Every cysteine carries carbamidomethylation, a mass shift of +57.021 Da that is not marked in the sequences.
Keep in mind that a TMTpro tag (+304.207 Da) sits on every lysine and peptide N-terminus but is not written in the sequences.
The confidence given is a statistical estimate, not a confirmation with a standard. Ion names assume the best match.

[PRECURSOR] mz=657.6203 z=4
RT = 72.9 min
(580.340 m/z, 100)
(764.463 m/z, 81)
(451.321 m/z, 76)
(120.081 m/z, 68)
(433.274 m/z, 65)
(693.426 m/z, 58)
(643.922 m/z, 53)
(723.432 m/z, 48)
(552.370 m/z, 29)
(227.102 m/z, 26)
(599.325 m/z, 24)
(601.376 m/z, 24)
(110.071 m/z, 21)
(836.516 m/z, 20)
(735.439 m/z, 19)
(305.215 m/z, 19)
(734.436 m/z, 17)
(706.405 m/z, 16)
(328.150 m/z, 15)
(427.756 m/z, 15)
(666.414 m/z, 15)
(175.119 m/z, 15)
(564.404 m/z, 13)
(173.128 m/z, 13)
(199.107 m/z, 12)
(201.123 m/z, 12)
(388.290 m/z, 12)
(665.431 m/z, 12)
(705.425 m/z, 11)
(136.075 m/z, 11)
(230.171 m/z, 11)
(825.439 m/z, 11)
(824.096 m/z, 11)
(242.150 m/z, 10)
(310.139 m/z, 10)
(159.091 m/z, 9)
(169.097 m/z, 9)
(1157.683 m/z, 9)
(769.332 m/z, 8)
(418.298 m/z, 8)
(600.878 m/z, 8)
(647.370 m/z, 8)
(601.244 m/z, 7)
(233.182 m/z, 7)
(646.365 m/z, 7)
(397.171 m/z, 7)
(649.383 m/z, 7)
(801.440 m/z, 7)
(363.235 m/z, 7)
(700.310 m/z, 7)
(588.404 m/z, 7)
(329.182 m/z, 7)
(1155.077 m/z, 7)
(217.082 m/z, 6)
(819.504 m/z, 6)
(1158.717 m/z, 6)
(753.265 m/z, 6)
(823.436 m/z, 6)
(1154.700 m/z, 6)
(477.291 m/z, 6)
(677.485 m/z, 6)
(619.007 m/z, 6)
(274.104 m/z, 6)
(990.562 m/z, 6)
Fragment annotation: 451.321 (y1+ +K), 552.370 (y2+ +T), 666.414 (y3+ +N), 723.432 (y4+ +G), 836.516 (y5+ +L), 433.274 (b1+ +Q), 580.340 (b2+ +F), 693.426 (b3+ +I), 764.463 (b4+ +A), 990.562 (b6+ +PE), 649.383 (y3-NH3+), 705.425 (y4-H2O+), 706.405 (y4-NH3+), 665.431 (a3+), 169.097 (AP internal), 173.128 (SL-CO internal), 199.107 (PE-CO internal), 201.123 (SL internal), 217.082 (SE internal), 227.102 (PE internal), 242.150 (LQ internal), 274.104 (SEG internal), 310.139 (PET-H2O internal), 328.150 (PET internal), 329.182 (SLQ internal), 601.244 (PETSEG internal), 120.081 (Imm-F), 305.215 (whole tag)
Suggested sequence: QFIAPETSEGVSLQLGNTK
Reliability: 99%
Modified residues: only the fixed ones
Theoretical neutral mass: 2626.4463 Da
Protein: D-glucuronyl C5-epimerase (GLCE, O94923)
Residues the ladder does not order: P5-E6, T7-Q14

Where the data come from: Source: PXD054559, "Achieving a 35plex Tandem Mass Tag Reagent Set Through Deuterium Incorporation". Sample source (organism): Homo sapiens. Recorded for this sample: material: cells. The proteins were cleaved with trypsin. Fragmentation technique: HCD.